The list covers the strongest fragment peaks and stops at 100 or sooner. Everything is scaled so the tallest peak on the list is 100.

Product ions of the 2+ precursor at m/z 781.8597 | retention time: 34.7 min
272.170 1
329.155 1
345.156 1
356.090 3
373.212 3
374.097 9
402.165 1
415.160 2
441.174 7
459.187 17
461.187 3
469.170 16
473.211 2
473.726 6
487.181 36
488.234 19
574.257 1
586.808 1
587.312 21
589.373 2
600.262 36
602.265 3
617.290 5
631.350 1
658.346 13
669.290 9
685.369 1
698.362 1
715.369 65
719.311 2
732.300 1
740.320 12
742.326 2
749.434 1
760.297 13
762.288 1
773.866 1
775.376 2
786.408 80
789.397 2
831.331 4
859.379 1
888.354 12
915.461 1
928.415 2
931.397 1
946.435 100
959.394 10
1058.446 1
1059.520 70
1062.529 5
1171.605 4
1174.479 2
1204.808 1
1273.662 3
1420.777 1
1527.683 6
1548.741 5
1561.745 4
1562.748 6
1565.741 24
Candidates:
* C(cam)ETILC(cam)AGAVDTPR, 0.99
Modified residues: carbamidomethylation on C1 and carbamidomethylation on C6
Theoretical neutral mass: 1561.7229 Da
Precursor error: -11.5 ppm
Explained intensity: 58%
Protein: Glucose-methanol-choline oxidoreductase N-terminal domain-containing protein (PDIGIT_LOCUS13166, A0A9W4UQ24)
Position in protein: 257-270
Precursor neutral mass: 1561.705 Da
Peak annotations: y(2) 272.170; y(3) 373.212; y(4) 488.234; y(5) 587.312; y(6) 658.346; y(7) 715.369; y(8) 786.408; y(9) 946.435; y(9)(2+) 473.726; y(10) 1059.520; y(11)(2+) 586.808; y(12) 1273.662; b(5) 617.290; y(9)-H2O 928.415; internal-LC(cam)A 345.156

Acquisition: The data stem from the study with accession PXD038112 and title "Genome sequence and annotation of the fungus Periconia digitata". The specimen is from Periconia digitata. The sample: strain: Y3 (CNCM I-4278); material: mycelium. Proteins were subjected to digestion with trypsin. Note that the instrument was timsTOF Pro.